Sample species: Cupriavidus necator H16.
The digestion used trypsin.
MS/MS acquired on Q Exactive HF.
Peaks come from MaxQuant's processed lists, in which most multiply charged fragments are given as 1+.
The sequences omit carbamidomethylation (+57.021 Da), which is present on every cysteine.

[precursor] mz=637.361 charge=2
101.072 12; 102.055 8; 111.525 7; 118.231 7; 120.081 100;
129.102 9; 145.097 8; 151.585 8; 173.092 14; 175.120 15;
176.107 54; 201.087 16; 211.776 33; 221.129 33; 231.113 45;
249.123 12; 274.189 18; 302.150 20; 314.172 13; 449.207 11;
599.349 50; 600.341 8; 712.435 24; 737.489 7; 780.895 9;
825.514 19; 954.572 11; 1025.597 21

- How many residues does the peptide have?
  Length: 11 residues.

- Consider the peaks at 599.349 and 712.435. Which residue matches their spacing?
  The gap equals 113.086 and corresponds to leucine or isoleucine (L/I), which has a residue mass of 113.084.

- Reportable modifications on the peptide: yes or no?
  Nope.

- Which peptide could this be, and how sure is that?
  FTAEILPVEVR
How sure: secure

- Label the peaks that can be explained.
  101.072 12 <none>; 102.055 8 <imm. E>; 111.525 7 <none>; 118.231 7 <none>; 120.081 100 <imm. F>;
129.102 9 <none>; 145.097 8 <TA-CO internal>; 151.585 8 <none>; 173.092 14 <TA internal>; 175.120 15 <y1>;
176.107 54 <none>; 201.087 16 <AE internal>; 211.776 33 <none>; 221.129 33 <a2>; 231.113 45 <b2-H2O>;
249.123 12 <b2>; 274.189 18 <y2>; 302.150 20 <b3-H2O>; 314.172 13 <AEI internal>; 449.207 11 <b4>;
599.349 50 <y5>; 600.341 8 <none>; 712.435 24 <y6>; 737.489 7 <none>; 780.895 9 <none>;
825.514 19 <y7>; 954.572 11 <y8>; 1025.597 21 <y9>

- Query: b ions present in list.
  b2 and b4.

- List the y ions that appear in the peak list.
  y1, y2, y5, y6, y7, y8 and y9.